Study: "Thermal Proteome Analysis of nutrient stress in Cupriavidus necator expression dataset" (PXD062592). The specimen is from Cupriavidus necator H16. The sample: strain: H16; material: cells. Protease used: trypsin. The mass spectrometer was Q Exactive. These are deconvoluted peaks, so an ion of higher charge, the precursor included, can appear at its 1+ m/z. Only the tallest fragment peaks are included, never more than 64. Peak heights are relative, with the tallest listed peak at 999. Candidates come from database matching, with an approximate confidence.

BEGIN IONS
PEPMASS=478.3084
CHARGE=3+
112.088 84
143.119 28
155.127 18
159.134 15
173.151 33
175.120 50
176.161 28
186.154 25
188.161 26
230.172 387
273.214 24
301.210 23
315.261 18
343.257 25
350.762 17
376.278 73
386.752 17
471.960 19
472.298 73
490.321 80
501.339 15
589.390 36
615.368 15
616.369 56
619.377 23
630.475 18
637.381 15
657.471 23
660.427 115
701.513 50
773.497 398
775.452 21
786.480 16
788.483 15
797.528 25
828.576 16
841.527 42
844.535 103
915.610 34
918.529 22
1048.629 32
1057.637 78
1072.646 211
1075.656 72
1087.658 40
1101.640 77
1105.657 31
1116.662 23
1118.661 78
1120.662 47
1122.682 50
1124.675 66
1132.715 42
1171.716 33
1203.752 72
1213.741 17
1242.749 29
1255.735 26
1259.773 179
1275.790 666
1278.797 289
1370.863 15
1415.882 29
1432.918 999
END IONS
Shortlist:
1. (+229.16)-AK(+229.16)DAVNK(+229.16)	very high
Theoretical neutral mass: 1431.9018 Da | Intensity explained: 45% | From protein: LIPOPROTEIN (H16_A3341, Q0K6G1) | Precursor neutral mass: 1431.903 Da | Residues whose order the peaks leave open: none
Fragment annotation: 230.172 is tag ion, 273.214 is a1, 301.210 is b1, 376.278 is y1, 490.321 is y2, 589.390 is y3, 630.475 is a2, 660.427 is y4, 773.497 is b3, 775.452 is y5, 844.535 is b4, 1057.637 is b6, 1132.715 is y6, 1432.918 is p